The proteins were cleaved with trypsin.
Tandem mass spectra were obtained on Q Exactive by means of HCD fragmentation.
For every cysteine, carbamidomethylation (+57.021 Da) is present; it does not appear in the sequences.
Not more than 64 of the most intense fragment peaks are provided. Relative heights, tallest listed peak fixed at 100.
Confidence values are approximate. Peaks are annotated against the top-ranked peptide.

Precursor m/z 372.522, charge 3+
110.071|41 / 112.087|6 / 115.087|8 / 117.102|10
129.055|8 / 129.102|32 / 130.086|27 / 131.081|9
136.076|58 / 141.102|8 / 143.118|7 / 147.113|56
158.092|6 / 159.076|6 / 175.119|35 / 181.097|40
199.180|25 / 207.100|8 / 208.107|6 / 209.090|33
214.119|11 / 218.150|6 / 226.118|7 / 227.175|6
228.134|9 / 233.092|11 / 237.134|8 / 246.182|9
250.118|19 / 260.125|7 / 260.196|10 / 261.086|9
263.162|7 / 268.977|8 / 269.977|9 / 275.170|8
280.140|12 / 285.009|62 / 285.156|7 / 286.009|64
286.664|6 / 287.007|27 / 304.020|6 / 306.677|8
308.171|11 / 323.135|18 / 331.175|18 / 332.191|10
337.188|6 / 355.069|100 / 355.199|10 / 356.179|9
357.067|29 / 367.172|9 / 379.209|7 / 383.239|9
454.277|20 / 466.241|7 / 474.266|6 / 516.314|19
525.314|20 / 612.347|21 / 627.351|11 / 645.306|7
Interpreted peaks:
147.113 → y1 +K
246.182 → y2 +V
383.239 → y3 +H
454.277 → y4 +A
525.314 → y5 +A
263.162 → y5++
612.347 → y6 +S
306.677 → y6++
129.102 → y1-H2O
130.086 → y1-NH3
209.090 → b2-H2O
323.135 → b3-H2O
280.140 → AAH internal
308.171 → AHV internal
367.172 → SAAH internal
379.209 → AAHV internal
110.071 → immonium H
136.076 → immonium Y
Putative peptide: EPNYSAAHVK
Probability correct: 99%
Other candidates: n/a
PTMs: none
Molecular formula: C49H74N14O16
Calculated monoisotopic mass: 1114.5407 Da
Intensity explained: 36%
Cleavages seen: 6 of 9